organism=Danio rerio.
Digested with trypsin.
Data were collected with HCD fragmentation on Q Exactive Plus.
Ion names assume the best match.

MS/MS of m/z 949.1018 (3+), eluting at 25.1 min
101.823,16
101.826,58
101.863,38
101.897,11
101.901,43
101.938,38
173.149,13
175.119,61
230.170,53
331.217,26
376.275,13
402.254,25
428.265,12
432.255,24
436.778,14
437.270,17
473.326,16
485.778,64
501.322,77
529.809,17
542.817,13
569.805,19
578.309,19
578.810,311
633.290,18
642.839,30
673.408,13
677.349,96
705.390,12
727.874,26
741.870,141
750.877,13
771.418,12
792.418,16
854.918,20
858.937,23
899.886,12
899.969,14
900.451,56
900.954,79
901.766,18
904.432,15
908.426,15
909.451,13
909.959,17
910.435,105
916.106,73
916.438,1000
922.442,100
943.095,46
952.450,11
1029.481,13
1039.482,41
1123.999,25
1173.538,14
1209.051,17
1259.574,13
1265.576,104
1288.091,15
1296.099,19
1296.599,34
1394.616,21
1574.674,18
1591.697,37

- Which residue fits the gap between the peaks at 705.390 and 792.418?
  The difference is 87.028, which corresponds to serine (S), residue mass 87.032.

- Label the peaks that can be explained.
  - 916.44: prec-H3PO4+++
- 578.81: b9++
- 741.87: b12-H3PO4++
- 1265.58: y12
- 677.35: b11-H3PO4++
- 501.32: b3
- 485.78: b7++
- 175.12: y1
- 230.17: cleaved tag
- 943.10: prec-H2O+++
- 1039.48: y10
- 1591.70: y15-H3PO4
- 642.84: b10++
- 331.22: b1
- 402.25: b2
- 1124.00: y21-H3PO4++
- 432.26: y4
- 1394.62: y13
- 854.92: b14-H3PO4++
- 569.81: b9-H2O++
- 633.29: y12++
- 1209.05: y23-H3PO4++
- 792.42: y8
- 473.33: a3
- 1173.54: y22-H3PO4++
- 428.27: b6++
- 705.39: y7
- 952.45: y9

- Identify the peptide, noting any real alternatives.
  #1 [+229.1629]-TAVPTRDADQS[+79.9663]EPESC[+57.0215]SSSVSGLR: 0.99

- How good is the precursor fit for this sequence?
  The calculated value is m/z 949.1006, and the resulting error is +1.3 ppm.